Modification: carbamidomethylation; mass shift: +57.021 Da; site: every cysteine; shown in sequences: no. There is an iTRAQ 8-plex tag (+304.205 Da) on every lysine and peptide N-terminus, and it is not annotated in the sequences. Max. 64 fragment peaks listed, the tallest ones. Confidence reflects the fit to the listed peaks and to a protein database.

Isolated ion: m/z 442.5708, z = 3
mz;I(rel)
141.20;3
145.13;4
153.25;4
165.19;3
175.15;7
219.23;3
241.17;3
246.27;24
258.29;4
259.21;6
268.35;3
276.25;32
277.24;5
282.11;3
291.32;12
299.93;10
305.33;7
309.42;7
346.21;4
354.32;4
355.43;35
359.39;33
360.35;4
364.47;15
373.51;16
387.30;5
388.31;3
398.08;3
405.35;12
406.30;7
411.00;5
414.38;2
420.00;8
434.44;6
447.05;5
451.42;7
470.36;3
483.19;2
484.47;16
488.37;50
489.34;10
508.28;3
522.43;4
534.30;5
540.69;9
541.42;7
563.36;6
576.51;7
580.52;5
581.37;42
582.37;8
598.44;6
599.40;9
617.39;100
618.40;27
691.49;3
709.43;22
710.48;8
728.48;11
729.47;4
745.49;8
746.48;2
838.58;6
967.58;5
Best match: EFQEEIAR, 99%
Modified residues: only the fixed ones | Precursor mass error: -1.8 ppm | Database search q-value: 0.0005
Annotated peaks: 175.15 y1+ +R, 246.27 y2+ +A, 359.39 y3+ +I, 488.37 y4+ +E, 617.39 y5+ +E, 309.42 y5++, 745.49 y6+ +Q, 373.51 y6++, 434.44 b1+ +E, 581.37 b2+ +F, 291.32 b2++, 709.43 b3+ +Q, 355.43 b3++, 838.58 b4+ +E, 967.58 b5+ +E, 484.47 b5++, 540.69 b6++ +I, 576.51 b7++ +A, 470.36 y4-H2O+, 599.40 y5-H2O+, 728.48 y6-NH3+, 364.47 y6-H2O++, 563.36 b2-H2O+, 691.49 b3-H2O+, 360.35 y3+ M+1, 489.34 y4+ M+1, 582.37 b2+ M+1, 618.40 y5+ M+1, 710.48 b3+ M+1, 729.47 y6-NH3+ M+1, 746.48 y6+ M+1

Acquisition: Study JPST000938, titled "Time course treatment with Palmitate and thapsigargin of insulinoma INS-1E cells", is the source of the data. Sample source (organism): Rattus rattus. Enzyme: trypsin. Fragmentation was carried out by CID, with LTQ Orbitrap Velos as the instrument. The fragment scans are low resolution (about ±0.5 m/z).